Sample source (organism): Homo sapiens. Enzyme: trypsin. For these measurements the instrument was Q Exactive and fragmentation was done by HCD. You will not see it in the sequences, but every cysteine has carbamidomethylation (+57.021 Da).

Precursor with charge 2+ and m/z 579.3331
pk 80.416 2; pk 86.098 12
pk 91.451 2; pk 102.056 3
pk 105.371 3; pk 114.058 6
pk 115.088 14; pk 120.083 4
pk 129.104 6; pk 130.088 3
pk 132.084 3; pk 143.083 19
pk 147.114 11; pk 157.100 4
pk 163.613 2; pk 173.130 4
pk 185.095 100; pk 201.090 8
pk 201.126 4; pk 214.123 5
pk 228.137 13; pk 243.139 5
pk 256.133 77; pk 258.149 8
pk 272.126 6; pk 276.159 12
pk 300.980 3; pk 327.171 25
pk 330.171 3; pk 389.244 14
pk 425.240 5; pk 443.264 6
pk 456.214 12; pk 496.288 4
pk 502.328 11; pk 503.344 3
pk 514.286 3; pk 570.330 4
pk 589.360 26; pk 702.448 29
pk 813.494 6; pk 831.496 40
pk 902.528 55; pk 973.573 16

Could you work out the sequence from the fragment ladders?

The precursor sits at m/z 579.3331 with charge 2+, so the neutral mass is 1156.652 Da.

Series: y; read from: C-terminus; start: water plus a proton (19.018):
y1 147.114: +128.096 = K
y2 276.159: +129.045 = E
y3 389.244: +113.085 = L/I
y4 502.328: +113.084 = L/I
y5 589.360: +87.032 = S
y6 702.448: +113.088 = L/I
y7 831.496: +129.048 = E
y8 902.528: +71.032 = A
y9 973.573: +71.045 = A
Going from the last y ion to the whole peptide (MH+): 184.09 = a gap, perhaps P + S

Take a proton (1.007) as the start and read the b series from the N-terminus:
b1 114.058: +113.051 = A with the terminal +42.01
b2 185.095: +71.037 = A
b3 256.133: +71.038 = A
b4 327.171: +71.038 = A
b5 456.214: +129.043 = E

With a calculated mass of 1156.634 Da, (+42.01)-AAAAELSLLEK is the matched peptide. The mass differences alone cannot distinguish L from I.

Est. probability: 99%
Fragment annotation:
m/z 86.098: immonium L/I
m/z 102.056: immonium E
m/z 114.058: b1
m/z 115.088: int AA-CO
m/z 129.104: y1-H2O
m/z 130.088: y1-NH3
m/z 143.083: int AA
m/z 147.114: y1
m/z 157.100: a2
m/z 173.130: int LS-CO
m/z 185.095: b2
m/z 201.090: int AE
m/z 201.126: int LS
m/z 214.123: int AAA
m/z 228.137: a3
m/z 256.133: b3
m/z 258.149: y2-H2O
m/z 272.126: int AAE
m/z 276.159: y2
m/z 327.171: b4
m/z 330.171: int ELS
m/z 389.244: y3
m/z 456.214: b5
m/z 502.328: y4
m/z 570.330: p-H2O 2+
m/z 589.360: y5
m/z 702.448: y6
m/z 831.496: y7
m/z 902.528: y8
m/z 973.573: y9